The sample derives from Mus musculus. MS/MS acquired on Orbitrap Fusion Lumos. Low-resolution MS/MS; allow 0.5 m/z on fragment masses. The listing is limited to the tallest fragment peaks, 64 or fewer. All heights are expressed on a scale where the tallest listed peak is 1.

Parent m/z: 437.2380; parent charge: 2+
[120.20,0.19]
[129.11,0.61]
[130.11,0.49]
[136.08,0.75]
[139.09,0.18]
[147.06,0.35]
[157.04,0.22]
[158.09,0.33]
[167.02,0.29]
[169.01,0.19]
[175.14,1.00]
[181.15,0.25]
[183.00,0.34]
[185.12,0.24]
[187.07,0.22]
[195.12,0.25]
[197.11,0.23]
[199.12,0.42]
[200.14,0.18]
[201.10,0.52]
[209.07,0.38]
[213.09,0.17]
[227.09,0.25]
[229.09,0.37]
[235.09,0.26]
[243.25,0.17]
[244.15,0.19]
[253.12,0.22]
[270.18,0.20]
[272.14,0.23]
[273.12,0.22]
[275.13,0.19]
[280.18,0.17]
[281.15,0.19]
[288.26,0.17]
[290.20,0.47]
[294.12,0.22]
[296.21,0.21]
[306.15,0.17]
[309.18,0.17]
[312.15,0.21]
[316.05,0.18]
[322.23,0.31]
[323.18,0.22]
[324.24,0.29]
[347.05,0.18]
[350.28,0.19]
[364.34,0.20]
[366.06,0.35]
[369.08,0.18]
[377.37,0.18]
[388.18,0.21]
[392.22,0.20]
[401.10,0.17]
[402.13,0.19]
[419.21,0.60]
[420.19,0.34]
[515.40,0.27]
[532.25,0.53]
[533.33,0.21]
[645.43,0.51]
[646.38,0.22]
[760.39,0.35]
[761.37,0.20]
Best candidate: unidentified